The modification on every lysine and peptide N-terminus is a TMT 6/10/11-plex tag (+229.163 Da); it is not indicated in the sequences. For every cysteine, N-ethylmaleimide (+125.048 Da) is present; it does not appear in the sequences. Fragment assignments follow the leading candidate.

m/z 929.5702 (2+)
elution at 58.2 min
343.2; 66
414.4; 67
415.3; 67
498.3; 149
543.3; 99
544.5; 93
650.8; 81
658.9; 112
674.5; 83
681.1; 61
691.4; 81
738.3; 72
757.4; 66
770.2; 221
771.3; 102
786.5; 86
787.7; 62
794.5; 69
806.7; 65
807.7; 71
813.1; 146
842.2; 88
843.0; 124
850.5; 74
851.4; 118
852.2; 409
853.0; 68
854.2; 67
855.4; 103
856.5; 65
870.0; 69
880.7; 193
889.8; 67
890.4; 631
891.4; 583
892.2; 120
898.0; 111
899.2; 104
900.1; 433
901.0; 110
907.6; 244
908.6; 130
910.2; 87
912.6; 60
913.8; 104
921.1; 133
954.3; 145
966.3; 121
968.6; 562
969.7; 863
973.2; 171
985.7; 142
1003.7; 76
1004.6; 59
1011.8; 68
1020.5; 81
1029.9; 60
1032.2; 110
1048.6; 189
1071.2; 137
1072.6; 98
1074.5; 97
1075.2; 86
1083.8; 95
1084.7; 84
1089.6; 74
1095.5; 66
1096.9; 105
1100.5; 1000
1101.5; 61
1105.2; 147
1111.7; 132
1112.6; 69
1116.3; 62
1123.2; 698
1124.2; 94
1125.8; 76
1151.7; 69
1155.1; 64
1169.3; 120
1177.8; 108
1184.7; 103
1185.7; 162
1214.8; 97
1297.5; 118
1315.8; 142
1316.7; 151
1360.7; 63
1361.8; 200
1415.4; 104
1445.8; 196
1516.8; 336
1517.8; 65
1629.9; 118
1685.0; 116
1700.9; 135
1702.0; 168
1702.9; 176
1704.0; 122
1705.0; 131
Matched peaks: 498.3 -> y4 | 855.4 -> y5 | 968.6 -> y6 | 1083.8 -> y7 | 1184.7 -> y8 | 1315.8 -> y9 | 343.2 -> b1 | 414.4 -> b2 | 543.3 -> b3 | 674.5 -> b4 | 890.4 -> b6 | 1003.7 -> b7 | 1360.7 -> b8 | 681.1 -> b8^2+ | 757.4 -> b5-H2O | 856.5 -> y5 13C | 1004.6 -> b7 13C
Putative peptide: IAEMTDIKPILR, 99%
Modifications: only the fixed ones | Formula: C78[13C]8H150N18[15N]2O22S | Share of listed intensity explained: 16% | Bonds covered: 8 of 11 | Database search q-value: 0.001 | Protein's organism: Mus musculus

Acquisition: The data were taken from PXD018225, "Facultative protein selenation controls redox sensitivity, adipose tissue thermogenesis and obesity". The sample under study is from Mus musculus. The study developed a mass spectrometric method to detect selenium incorporated into proteins in place of sulfur, focusing on thermogenic adipose tissue in mice. It examined facultative selenocysteine incorporation at cysteine sites such as UCP1 C253 and the effect of dietary selenium supplementation. The digest was prepared with trypsin. These are CID spectra acquired on LTQ Orbitrap Velos. Fragment masses are of low resolution, good to about 0.5 m/z.